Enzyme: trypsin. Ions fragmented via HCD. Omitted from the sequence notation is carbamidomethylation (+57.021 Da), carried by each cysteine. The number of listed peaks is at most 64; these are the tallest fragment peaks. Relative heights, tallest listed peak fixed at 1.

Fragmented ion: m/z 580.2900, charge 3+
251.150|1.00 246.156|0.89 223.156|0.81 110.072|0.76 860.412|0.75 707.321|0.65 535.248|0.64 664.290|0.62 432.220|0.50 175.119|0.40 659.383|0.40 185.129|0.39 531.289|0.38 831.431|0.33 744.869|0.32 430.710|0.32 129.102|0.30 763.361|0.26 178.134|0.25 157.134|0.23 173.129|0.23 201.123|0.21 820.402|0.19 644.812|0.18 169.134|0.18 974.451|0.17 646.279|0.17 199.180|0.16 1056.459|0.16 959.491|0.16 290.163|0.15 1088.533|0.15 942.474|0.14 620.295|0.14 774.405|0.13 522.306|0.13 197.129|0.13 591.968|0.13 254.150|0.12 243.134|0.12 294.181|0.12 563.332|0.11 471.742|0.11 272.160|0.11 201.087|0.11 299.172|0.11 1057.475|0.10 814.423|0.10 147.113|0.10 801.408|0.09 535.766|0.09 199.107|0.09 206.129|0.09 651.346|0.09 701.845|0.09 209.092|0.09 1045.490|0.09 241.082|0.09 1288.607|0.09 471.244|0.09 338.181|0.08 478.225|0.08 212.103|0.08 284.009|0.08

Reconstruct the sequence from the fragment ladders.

Neutral mass 1737.848 Da (precursor m/z 580.2900, 3+).

y ions in order from the C-terminus, measured from water plus a proton (19.018):
y1 175.119: +156.101 = R
y2 246.156: +71.037 = A
y 432.220: +186.064 = a gap that fits W, or A + D, or E + G (order open)
y 531.289: +99.069 = V
y 659.383: +128.094 = K
y 774.405: +115.022 = D
y 831.431: +57.026 = G
y 959.491: +128.060 = Q
y 1088.533: +129.042 = E
y 1288.607: +200.074 = a gap that fits A + E (order open)
The gap from the last y ion to the whole peptide (MH+) is 450.25, which corresponds to an unassigned stretch

b ladder as read from the N-terminus, with a proton (1.007) as the base:
b2 251.150: +250.143 = a gap that fits H + L/I (order open)
b3 338.181: +87.031 = S
b5 522.306: +184.125 = a gap that fits A + L/I (order open)
b6 651.346: +129.040 = a gap consistent with E

Given the precursor mass, the b ion at 338.181 and the y ion at 1288.607 break bonds that are 113.07 apart: L/I
Given the precursor mass, the b ion at 522.306 and the y ion at 1288.607 break bonds that are 71.05 apart: A

Reading, N- to C-terminus: [250.143]SLA[129.040]EQGDKV[186.064]AR (unresolved stretches are given as masses). Read L as L or I.

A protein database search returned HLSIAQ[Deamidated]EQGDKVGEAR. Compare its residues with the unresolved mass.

- HL: calculated 250.143, observed 250.143
- Q[Deamidated]: calculated 129.043, observed 129.040
- GE: calculated 186.064, observed 186.064
Whole peptide: calculated 1737.865 Da, measured 1737.848.

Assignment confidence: 90%
Peak annotations:
251.15 b2
246.16 y2
223.16 a2
110.07 imm. H
432.22 y4
175.12 y1
659.38 y6
185.13 int. IA
531.29 y5
831.43 y8
744.87 y14(2+)
763.36 b7-17
157.13 int. IA-28
173.13 int. LS-28
201.12 int. LS
644.81 y12(2+)
959.49 y9
1088.53 y10
774.41 y7
522.31 b5
254.15 int. SIA-18
272.16 int. SIA
201.09 int. AQ[Deamidated]
801.41 y15(2+)
535.77 y10-18(2+)
651.35 b6
1288.61 y12
471.24 y9-18(2+)
338.18 b3